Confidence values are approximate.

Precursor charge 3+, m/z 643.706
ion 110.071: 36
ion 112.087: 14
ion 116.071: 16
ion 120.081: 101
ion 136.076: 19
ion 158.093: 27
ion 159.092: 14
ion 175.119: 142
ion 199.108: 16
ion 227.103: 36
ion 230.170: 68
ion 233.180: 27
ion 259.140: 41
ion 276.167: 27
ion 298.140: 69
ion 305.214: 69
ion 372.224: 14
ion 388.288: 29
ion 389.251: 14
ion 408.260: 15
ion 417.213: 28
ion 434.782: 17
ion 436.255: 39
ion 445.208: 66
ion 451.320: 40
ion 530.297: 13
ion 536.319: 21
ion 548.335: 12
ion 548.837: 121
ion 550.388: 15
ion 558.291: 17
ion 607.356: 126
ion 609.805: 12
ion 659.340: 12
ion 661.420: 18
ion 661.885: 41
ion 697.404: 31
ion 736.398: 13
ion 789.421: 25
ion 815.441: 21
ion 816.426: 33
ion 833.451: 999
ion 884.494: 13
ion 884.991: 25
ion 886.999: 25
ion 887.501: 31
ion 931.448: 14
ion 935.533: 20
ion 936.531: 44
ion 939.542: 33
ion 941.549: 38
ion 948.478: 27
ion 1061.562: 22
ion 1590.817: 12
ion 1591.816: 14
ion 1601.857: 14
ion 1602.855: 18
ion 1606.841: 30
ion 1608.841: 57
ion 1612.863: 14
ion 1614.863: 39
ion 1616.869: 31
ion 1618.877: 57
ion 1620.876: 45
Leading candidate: [+304.2071]-MK[+304.2071]IDPEAFITR (0.99)
Modified residues: a TMTpro tag on the N-terminus and a TMTpro tag on K2
Formula: C75[13C]14H147N17[15N]4O23S
Calculated mass: 1928.1050 Da
Cleavages seen: 10 of 10
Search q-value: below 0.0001
From protein: Stalled ribosome sensor GCN1 (GCN1, Q92616)
Location: 694-704
Protein's organism: Homo sapiens
Neutral mass: 1928.096 Da
Residues the ladder does not order: none
Assignments: 112.087 (Imm-R-NH3), 120.081 (Imm-F), 158.093 (y1-NH3), 175.119 (y1), 199.108 (PE-CO internal), 227.103 (PE internal), 259.140 (y2-NH3), 276.167 (y2), 298.140 (PEA internal), 305.214 (whole tag), 372.224 (y3-NH3), 389.251 (y3), 408.260 (a1), 434.782 (b2++), 436.255 (b1), 445.208 (PEAF internal), 536.319 (y4), 548.837 (b4++), 558.291 (PEAFI internal), 607.356 (y5), 659.340 (PEAFIT internal), 661.420 (K[+304.2071]ID internal), 661.885 (b6++), 697.404 (b7++), 736.398 (y6), 815.441 (y7-H2O), 816.426 (y7-NH3), 833.451 (y7), 931.448 (y8-NH3), 948.478 (y8), 1061.562 (y9)

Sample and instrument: Sample organism: Homo sapiens. Experimental condition: strain: LNCaP; material: nuclear lysate. Enzyme used for proteolysis: trypsin. The fragmentation method was HCD, and the measurements were made on Orbitrap Exploris 480.